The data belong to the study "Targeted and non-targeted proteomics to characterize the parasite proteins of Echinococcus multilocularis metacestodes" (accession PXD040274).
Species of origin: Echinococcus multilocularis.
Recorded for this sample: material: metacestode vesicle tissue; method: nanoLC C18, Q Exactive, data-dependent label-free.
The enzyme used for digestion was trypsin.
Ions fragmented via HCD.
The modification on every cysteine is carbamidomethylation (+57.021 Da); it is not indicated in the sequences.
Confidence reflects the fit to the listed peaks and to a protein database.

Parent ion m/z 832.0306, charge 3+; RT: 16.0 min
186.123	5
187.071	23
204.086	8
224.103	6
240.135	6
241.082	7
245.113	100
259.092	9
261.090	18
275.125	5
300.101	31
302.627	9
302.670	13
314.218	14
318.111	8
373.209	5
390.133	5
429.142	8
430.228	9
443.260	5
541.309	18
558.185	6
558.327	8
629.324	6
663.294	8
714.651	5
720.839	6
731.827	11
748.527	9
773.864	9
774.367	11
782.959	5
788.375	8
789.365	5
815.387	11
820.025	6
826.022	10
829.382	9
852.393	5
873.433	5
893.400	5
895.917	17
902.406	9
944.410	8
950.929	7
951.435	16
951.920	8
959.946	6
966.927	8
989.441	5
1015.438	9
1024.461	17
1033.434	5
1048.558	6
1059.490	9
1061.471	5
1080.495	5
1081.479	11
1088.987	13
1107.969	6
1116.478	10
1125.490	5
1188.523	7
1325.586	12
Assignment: EGMEEQSQLHHEGEGEEKGKPE (prob. 0.99)
Modified residues: none
Chemical formula: C101H156N30O42S
Intensity explained: 66%
Bonds covered: 16 of 21
Protein match: Expressed conserved protein (EmuJ_000907000, A0A068YDP8)
Protein positions: 120-141
Taxon: Echinococcus multilocularis
Marked peaks: 186.123: internal-KG | 187.071: b_2+ | 241.082: internal-EE-H2O | 245.113: y_2+ | 259.092: internal-EE | 261.090: internal-ME | 275.125: internal-HH | 300.101: b_3-H2O+ | 314.218: internal-KGK | 318.111: b_3+ | 373.209: y_3+ | 390.133: internal-MEE | 429.142: b_4-H2O+ | 430.228: y_4+ | 443.260: internal-EKGK | 558.185: b_5-H2O+ | 558.327: y_5+ | 663.294: y_12++ | 731.827: y_13++ | 788.375: y_14++ | 826.022: prec-H2O+++ | 852.393: y_15++ | 873.433: y_8+ | 895.917: y_16++ | 950.929: y_17-H2O++ | 951.435: y_17-NH3++ | 959.946: y_17++ | 1024.461: y_18++ | 1059.490: y_10+ | 1080.495: y_19-NH3++ | 1088.987: y_19++ | 1116.478: b_20-H2O++ | 1125.490: b_20++ | 1188.523: y_11+ | 1325.586: y_12+